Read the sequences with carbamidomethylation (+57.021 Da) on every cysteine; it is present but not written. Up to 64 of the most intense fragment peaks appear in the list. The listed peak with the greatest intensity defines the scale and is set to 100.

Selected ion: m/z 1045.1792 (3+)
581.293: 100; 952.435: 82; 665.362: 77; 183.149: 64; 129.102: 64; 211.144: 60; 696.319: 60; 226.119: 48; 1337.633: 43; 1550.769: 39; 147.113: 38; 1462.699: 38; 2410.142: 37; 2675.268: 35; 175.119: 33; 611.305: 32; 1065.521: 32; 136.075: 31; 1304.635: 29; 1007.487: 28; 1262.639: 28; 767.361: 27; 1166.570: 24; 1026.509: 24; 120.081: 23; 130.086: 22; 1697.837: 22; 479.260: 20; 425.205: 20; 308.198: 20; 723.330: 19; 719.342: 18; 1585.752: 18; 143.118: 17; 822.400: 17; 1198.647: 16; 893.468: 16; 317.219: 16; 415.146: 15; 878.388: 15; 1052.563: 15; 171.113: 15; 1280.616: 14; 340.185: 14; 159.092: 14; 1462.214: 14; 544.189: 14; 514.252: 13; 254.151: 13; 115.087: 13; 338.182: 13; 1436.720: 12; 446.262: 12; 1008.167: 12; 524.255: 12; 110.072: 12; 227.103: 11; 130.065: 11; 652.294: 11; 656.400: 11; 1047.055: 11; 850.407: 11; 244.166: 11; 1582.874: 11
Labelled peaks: {"147.113": "y1", "425.205": "y3", "581.293": "y5", "696.319": "y6", "767.361": "y7", "952.435": "y9", "1065.521": "y10", "1166.570": "y11", "1280.616": "y12", "1337.633": "y13", "1436.720": "y14", "2410.142": "y22", "1462.214": "y27^2", "1007.487": "y28^3", "211.144": "b2", "308.198": "b3", "1550.769": "b14", "1697.837": "b15", "129.102": "y1-H2O", "130.086": "y1-NH3", "878.388": "y8-NH3", "524.255": "y10-H2O^2", "1462.699": "b13-NH3", "1026.509": "b19-NH3^2", "183.149": "a2", "143.118": "int(VA-CO)", "171.113": "int(VA)", "514.252": "int(PLSTD)", "611.305": "int(PPLSTD)", "120.081": "immonium F", "136.075": "immonium Y"}
Leading candidate: LPPLSTDPNRCEVAFVGNTIGQAN[Deamidated]GVYDK, very strong
Modified residues: deamidation on N24 | Elemental formula: C136H213N37O46S | Monoisotopic mass: 3132.5186 Da | Cleavages seen: 16 of 28 | Source protein: Thylakoid lumenal 17.4 kDa protein, chloroplastic (LOC100841350, A0A0Q3FCC2) | Taxon: Brachypodium distachyon

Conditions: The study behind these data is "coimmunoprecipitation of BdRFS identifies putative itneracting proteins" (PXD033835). Sample source (organism): Brachypodium distachyon. Sample details: material: leaf; health: healthy; extract: co-immunoprecipitation eluate, in-gel trypsin digest. The protease here was trypsin. The instrument was Q Exactive HF. Multiply charged fragments may be listed at their singly charged m/z, since the data were charge-deconvoluted.